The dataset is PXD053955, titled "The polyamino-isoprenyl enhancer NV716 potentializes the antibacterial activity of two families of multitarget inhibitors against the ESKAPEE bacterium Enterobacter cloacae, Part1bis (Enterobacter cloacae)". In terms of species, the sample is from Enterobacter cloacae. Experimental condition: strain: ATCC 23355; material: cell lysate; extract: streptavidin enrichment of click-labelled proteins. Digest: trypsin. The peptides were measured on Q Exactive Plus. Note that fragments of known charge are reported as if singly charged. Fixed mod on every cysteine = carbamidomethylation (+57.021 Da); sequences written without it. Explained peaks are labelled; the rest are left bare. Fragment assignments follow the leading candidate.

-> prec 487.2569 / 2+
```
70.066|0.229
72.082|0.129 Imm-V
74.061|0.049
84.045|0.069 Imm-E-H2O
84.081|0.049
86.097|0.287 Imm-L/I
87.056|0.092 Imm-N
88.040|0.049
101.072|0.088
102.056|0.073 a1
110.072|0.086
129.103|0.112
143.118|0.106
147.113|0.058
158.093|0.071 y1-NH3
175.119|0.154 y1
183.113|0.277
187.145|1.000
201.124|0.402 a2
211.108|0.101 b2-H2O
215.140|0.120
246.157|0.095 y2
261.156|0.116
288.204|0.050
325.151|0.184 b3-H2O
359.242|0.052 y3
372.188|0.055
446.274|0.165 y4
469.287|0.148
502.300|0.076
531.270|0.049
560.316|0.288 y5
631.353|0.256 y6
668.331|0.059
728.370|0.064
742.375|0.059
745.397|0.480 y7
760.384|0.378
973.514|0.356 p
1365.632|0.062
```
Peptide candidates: {"EVNANSLAR": "firm"}
Calculated mass: 972.4989 Da
Backbone bonds with an ion: 7 of 8
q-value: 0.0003
Precursor neutral mass: 972.499 Da
Residues the ladder does not order: E1-V2